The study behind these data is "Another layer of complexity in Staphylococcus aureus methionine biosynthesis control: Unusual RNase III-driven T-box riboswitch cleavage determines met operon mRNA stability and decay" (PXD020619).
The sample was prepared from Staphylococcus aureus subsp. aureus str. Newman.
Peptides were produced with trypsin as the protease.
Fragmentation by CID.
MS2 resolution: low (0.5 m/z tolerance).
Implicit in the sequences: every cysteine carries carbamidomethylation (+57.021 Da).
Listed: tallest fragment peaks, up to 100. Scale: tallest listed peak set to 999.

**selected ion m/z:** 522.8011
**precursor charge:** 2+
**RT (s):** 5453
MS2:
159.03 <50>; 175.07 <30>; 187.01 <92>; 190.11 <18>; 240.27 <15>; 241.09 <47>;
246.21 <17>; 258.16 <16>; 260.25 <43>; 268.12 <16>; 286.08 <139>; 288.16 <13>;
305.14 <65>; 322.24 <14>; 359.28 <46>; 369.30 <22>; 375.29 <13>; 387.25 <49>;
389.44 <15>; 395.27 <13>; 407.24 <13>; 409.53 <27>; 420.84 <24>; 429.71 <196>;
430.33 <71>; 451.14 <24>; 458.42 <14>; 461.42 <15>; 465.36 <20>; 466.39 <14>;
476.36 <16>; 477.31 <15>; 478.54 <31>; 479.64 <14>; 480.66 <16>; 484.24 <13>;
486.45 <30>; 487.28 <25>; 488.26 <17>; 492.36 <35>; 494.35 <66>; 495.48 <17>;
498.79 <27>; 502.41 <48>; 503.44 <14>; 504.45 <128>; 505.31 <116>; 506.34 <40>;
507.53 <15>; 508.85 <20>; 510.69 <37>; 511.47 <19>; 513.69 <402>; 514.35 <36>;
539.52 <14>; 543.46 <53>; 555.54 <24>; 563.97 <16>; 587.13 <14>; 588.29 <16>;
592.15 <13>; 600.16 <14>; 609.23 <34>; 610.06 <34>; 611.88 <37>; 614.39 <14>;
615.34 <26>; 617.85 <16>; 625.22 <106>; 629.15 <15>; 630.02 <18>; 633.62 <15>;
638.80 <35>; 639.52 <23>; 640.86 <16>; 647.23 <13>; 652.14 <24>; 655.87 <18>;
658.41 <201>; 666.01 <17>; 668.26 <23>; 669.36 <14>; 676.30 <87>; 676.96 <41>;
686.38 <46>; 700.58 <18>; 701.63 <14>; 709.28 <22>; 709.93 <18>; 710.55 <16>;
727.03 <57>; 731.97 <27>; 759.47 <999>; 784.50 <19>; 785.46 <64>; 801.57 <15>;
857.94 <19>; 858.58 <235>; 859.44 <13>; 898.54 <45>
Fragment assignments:
260.25	y2+
430.33	y4+
543.46	y5+
658.41	y6+
759.47	y7+
858.58	y8+
429.71	y8++
465.36	y9++
187.01	b2+
286.08	b3+
387.25	b4+
615.34	b6+
686.38	b7+
785.46	b8+
898.54	b9+
369.30	b4-H2O+
159.03	a2+
513.69	parent-H2O++
859.44	y8+ isotope
Interpretation: DAVTDIAVLK 99%
PTMs: none | Formula: C46H81N11O16 | Calculated mass: 1043.5863 Da | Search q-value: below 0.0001 | Species: Staphylococcus aureus | Neutral mass: 1043.588 Da